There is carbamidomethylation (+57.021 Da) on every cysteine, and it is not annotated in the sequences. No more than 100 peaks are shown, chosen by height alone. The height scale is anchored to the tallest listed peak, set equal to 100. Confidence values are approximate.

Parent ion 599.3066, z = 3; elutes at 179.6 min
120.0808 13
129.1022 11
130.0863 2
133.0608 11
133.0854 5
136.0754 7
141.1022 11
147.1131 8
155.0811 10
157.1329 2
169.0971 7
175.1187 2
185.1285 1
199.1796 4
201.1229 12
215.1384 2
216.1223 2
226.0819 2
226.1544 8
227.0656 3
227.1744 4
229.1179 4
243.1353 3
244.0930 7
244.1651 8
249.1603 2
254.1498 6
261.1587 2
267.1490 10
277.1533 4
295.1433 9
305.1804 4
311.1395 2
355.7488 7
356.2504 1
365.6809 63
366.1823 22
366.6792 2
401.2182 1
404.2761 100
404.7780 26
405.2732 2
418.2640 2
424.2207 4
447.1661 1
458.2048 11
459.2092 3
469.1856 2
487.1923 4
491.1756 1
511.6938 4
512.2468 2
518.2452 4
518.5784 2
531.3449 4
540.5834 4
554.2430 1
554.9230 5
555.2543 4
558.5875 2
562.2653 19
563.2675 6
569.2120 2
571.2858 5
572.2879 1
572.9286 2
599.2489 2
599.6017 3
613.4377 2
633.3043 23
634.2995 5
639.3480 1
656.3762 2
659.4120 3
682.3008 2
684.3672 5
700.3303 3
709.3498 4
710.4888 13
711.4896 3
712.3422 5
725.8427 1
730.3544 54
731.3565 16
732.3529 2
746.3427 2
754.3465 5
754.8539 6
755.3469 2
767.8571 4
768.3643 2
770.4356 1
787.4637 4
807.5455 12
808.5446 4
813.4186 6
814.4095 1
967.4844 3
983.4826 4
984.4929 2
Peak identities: 147.11 = y1; 244.17 = y2; 562.27 = y5; 633.30 = y6; 730.35 = y7; 365.68 = y7++; 983.48 = y10; 295.14 = b2; 458.20 = b3; 571.29 = b4; 684.37 = b5; 813.42 = b6; 967.48 = b8; 129.10 = y1-H2O; 130.09 = y1-NH3; 226.15 = y2-H2O; 712.34 = y7-H2O; 267.15 = a2; 656.38 = a5; 141.10 = int PA-CO; 155.08 = int PG; 169.10 = int PA; 199.18 = int LL-CO; 215.14 = int LE-CO; 227.17 = int LL; 243.14 = int LE; 249.16 = int YL-CO; 254.15 = int PGV; 277.15 = int YL; 311.14 = int FY; 424.22 = int FYL; 487.19 = int PAGTC; 120.08 = imm(F); 136.08 = imm(Y); 366.18 = y7++ isotope; 459.21 = b3 isotope; 563.27 = y5 isotope; 572.29 = b4 isotope; 731.36 = y7 isotope; 984.49 = y10 isotope
Likeliest peptide: FFYLLEPGVPAGTCPK
P(correct): 99%
Elemental formula: C86H126N18O22S | Matched intensity: 55% | Cleavages seen: 11 of 15 | From protein: Suppressor of tumorigenicity 14 protein (ST14, Q9Y5Y6) | Location: 384-399

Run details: The biological material was derived from Homo sapiens. Sample details: material: colorectal tissue, microdissected cells (FFPE); clinical group: adenoma. Protease: trypsin. Precursors were fragmented using HCD.